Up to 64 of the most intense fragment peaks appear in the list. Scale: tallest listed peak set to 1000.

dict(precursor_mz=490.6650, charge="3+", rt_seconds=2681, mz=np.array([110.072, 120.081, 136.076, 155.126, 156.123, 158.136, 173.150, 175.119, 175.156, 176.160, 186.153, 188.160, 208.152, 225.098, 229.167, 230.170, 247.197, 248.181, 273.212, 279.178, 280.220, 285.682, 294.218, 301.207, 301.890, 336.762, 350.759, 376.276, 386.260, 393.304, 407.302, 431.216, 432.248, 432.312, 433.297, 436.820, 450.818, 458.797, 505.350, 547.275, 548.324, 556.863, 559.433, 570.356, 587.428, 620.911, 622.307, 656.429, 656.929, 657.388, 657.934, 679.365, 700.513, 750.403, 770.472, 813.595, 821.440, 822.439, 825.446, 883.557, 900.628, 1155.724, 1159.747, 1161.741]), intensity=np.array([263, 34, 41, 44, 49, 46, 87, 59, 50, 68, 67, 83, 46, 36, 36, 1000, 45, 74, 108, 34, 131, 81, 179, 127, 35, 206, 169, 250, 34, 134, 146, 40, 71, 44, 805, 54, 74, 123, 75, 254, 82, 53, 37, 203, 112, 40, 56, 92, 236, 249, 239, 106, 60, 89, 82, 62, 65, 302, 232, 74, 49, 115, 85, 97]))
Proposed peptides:
1) (+229.16)-K(+229.16)LLSHGK(+229.16) [almost certain, 99%]
Modified residues: a TMT 6/10/11-plex tag on the N-terminus, a TMT 6/10/11-plex tag on K1 and a TMT 6/10/11-plex tag on K7 | Molecular formula: C59[13C]12H123N14[15N]3O15 | Calculated mass: 1468.9698 Da | Error: +2.3 ppm | Matched intensity: 48% | Source protein: Large ribosomal subunit protein eL6 (Rpl6, P47911) | Position in protein: 132-138 | Protein's organism: Mus musculus | Neutral mass: 1468.973 Da
Explained peaks: 230.170 is whole tag; 433.297 is y2; 110.072 is Imm-H; 376.276 is y1; 657.388 is y4; 570.356 is y3; 294.218 is b1 2+; 350.759 is b2 2+; 407.302 is b3 2+; 587.428 is b1; 770.472 is y5; 285.682 is y3 2+; 883.557 is y6; 450.818 is b4 2+; 813.595 is b3; 700.513 is b2; 900.628 is b4; 559.433 is a1

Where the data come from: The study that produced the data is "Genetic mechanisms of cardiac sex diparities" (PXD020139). Species sampled: Mus musculus. Experimental condition: material: heart; mixed conditions: sexes and strains or genotypes in one TMT set; fraction: 3. Digestion: trypsin. Data were collected with HCD fragmentation on Q Exactive HF.